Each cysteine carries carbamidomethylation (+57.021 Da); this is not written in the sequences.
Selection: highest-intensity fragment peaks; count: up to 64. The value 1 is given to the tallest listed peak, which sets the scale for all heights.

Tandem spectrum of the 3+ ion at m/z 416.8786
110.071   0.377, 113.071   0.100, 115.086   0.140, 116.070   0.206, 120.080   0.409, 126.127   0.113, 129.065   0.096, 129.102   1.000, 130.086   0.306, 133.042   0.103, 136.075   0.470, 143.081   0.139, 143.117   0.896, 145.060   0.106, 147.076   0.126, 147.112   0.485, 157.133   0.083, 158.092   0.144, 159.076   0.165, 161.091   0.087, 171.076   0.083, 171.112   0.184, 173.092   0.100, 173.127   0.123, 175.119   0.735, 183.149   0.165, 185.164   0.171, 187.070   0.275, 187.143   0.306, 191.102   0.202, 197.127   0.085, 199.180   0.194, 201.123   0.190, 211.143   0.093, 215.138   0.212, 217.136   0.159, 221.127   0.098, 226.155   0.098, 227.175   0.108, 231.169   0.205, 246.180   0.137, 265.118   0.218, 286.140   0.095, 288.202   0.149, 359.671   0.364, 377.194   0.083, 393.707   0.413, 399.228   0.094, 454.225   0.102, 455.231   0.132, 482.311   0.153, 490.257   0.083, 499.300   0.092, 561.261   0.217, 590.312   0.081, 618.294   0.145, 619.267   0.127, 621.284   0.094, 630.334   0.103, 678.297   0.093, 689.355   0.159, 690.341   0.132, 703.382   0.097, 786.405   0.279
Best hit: GIEYPKEQER
Probability: 98%
Competing matches: none
Modifications: none
Molecular formula: C54H85N15O19
Calculated monoisotopic mass: 1247.6146 Da
Precursor mass error: -0.5 ppm
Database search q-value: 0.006
Precursor neutral mass: 1247.614 Da
Stretches of unproven order: G1-I2, E3-Y4, E7-E9
Peaks accounted for: 136.075 (imm(Y)), 143.117 (a2), 158.092 (y1-NH3), 171.112 (b2), 175.119 (y1), 393.707 (y6++), 561.261 (y4), 689.355 (y5), 786.405 (y6)

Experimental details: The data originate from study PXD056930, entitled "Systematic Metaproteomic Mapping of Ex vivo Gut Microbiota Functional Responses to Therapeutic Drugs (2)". Protease: trypsin. The measurements used Orbitrap Exploris 480 as the mass spectrometer and HCD for fragmentation.